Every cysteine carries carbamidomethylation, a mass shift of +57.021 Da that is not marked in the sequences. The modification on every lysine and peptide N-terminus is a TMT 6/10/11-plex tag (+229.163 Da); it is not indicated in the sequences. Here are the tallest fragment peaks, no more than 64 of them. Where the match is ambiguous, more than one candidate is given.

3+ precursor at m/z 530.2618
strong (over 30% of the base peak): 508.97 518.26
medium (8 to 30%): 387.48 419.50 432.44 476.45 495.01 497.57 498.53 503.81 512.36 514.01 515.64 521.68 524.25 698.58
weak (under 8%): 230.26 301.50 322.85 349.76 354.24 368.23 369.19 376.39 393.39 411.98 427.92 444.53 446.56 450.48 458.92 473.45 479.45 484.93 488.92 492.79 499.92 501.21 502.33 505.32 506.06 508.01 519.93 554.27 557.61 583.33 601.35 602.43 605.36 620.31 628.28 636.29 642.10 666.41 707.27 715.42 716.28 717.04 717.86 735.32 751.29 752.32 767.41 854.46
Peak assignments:
y(6)+: 620.31
y(7)+ +M[Oxidation]: 767.41
y(8)+ +S: 854.46
y(8)++: 427.92
b(3)+ +VM[Oxidation]C: 636.29
b(4)+ +V: 735.32
b(7)++ +SM[Oxidation]G: 514.01
y(4)+ or b(2)+: 476.45
Possible peptides:
- VM[Oxidation]CVSM[Oxidation]GSTTVR: 0.90
PTMs: oxidation on M2 and oxidation on M6
Elemental formula: C60[13C]4H114N17[15N]O22S3
Mass error: +0.9 ppm
Intensity explained: 9%
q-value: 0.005
Protein match: Receptor-type tyrosine-protein phosphatase F (PTPRF, P10586)
Protein positions: 613-624
Species: Homo sapiens
Order taken from the database: V1-C3, S8-R12

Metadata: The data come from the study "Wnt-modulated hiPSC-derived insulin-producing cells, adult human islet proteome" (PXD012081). Species sampled: Homo sapiens. Sample conditions: run type: fraction series; material: hiPSC-derived pancreatic endocrine cells and adult pancreatic islets (mixed in TMT pool); extract: basic pH reversed-phase peptide fraction. Digestion protease: trypsin. The mass spectrometer used was Orbitrap Fusion, with CID as the fragmentation method. Fragment masses are of low resolution, good to about 0.5 m/z.